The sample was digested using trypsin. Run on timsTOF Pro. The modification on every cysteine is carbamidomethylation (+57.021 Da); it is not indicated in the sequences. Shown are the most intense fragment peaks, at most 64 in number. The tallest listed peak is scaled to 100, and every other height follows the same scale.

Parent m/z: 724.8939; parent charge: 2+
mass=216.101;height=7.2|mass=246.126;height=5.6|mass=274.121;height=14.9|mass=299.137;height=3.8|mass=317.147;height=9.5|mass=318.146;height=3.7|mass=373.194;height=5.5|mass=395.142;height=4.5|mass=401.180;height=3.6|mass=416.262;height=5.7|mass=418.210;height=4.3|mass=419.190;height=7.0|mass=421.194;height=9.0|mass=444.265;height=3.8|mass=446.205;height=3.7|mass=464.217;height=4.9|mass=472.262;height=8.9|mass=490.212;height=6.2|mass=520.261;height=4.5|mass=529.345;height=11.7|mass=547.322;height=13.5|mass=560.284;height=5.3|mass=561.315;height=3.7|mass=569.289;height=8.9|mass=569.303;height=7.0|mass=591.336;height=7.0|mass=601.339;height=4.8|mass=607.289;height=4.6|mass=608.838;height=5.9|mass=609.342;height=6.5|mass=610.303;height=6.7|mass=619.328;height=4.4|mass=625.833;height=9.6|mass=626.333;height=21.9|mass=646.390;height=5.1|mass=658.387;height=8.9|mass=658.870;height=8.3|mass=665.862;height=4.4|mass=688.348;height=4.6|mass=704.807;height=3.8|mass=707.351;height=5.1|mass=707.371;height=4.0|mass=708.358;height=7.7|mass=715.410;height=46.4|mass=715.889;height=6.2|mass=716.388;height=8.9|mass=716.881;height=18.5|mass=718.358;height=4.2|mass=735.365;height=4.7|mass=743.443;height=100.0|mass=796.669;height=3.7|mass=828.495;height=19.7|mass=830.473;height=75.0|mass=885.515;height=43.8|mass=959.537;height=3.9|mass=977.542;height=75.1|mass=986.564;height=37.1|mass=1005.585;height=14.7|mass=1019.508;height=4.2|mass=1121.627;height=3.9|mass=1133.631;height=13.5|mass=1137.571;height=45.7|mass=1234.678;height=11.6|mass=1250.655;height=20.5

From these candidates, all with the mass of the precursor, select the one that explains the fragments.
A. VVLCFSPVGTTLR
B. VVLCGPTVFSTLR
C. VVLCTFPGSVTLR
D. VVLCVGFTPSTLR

A.

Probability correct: 0.90
Peak labels: LC-CO internal at 246.126, LC internal at 274.121, VLC internal at 373.194, LCF internal at 421.194, a4 at 444.265, b4 at 472.262, VLCF internal at 520.261, y5 at 547.322, y10-H2O^2 at 560.284, y10^2 at 569.289, a5 at 591.336, b5 at 619.328, y11^2 at 625.833, y6 at 646.390, b6-H2O at 688.348, prec-H2O^2 at 715.889, prec-NH3^2 at 716.388, y7 at 743.443, y8 at 830.473, y9-H2O at 959.537, y9 at 977.542, y10 at 1137.571, y11 at 1250.655